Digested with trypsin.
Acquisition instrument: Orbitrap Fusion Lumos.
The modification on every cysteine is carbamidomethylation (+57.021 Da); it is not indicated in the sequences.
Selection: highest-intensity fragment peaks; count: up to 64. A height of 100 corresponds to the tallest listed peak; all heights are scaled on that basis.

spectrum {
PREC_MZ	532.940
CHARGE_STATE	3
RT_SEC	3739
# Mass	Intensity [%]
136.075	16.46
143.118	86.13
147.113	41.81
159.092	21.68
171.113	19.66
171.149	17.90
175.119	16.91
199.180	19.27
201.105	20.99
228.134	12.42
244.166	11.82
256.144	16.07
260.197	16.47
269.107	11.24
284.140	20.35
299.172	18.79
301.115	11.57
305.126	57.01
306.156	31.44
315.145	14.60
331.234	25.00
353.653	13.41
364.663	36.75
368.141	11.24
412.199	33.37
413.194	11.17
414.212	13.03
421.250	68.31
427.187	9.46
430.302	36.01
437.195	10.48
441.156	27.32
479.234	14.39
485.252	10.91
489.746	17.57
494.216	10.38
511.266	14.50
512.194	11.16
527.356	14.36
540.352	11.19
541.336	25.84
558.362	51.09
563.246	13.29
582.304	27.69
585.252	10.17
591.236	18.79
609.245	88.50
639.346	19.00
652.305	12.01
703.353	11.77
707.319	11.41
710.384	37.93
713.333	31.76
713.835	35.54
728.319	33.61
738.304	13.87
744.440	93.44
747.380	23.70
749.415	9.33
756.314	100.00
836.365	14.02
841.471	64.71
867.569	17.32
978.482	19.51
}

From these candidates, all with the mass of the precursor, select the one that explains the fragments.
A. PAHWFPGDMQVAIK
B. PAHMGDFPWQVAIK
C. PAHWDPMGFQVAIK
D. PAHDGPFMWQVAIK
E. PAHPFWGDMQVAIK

B - PAHMGDFPWQVAIK. Count of matched b and y ions: 6 for A, 14 for B, 6 for C, 8 for D and 6 for E.

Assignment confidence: firm
Marked peaks: 147.113 [y1], 260.197 [y2], 331.234 [y3], 430.302 [y4], 558.362 [y5], 744.440 [y6], 421.250 [y7++], 306.156 [b3], 437.195 [b4], 494.216 [b5], 609.245 [b6], 305.126 [b6++], 756.314 [b7], 427.187 [b8++], 541.336 [y5-NH3], 591.236 [b6-H2O], 738.304 [b7-H2O], 728.319 [a7], 143.118 [internal VA-CO], 171.113 [internal VA], 228.134 [internal QV], 256.144 [internal PW-CO], 269.107 [internal HM], 284.140 [internal PW], 299.172 [internal QVA], 315.145 [internal WQ], 412.199 [internal PWQ], 414.212 [internal WQV], 441.156 [internal HMGD], 485.252 [internal WQVA], 511.266 [internal PWQV], 582.304 [internal PWQVA], 159.092 [Imm-W]